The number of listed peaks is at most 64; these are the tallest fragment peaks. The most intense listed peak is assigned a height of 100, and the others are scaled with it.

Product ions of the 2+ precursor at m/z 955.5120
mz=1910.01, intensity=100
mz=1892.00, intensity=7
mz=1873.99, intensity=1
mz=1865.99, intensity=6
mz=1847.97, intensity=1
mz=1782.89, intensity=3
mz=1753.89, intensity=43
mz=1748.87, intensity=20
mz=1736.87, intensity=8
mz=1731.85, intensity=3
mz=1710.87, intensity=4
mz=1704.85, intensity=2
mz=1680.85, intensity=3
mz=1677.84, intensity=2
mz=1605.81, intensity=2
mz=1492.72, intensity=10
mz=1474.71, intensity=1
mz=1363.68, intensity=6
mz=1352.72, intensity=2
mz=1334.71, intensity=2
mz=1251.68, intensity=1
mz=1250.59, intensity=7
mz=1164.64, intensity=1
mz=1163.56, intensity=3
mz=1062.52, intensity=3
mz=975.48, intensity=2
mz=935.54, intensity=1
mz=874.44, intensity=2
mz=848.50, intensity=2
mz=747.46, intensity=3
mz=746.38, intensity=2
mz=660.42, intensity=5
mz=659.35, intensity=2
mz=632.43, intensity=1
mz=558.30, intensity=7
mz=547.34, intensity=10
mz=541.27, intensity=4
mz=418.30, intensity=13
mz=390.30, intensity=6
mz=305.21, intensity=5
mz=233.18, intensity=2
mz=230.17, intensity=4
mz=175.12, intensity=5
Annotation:
- 175.12: y1
- 305.21: whole tag
- 390.30: a1
- 418.30: b1
- 541.27: y5-17
- 547.34: b2
- 558.30: y5
- 632.43: a3
- 659.35: y6
- 660.42: b3
- 746.38: y7
- 747.46: b4
- 848.50: b5
- 874.44: y8
- 935.54: b6
- 975.48: y9
- 1062.52: y10
- 1163.56: y11
- 1164.64: b8
- 1250.59: y12
- 1251.68: b9
- 1334.71: b10-18
- 1352.72: b10
- 1363.68: y13
- 1474.71: y14-18
- 1492.72: y14
- 1910.01: precursor
Sequence: [TMTpro]-IELSTSTQSTPATNR
Probability correct: 99%
Could also be: none
Error: +0.9 ppm; Protein match: Spectrin beta chain, non-erythrocytic 1-like (LOC103061397, A0A9F2R9Q0); Residues: 171-185; Species: Python bivittatus; Precursor neutral mass: 1909.009 Da; Residues whose order the peaks leave open: P11-N14

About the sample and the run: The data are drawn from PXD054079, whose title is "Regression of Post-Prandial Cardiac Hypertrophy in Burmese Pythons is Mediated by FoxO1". The specimen is from Python bivittatus. Experimental condition: material: heart ventricle tissue; mixed: pooled feeding timepoints (TMT multiplex). The protease used was trypsin. Spectra were acquired on Q Exactive HF-X. Charge deconvolution was applied to those fragments whose charge was readable.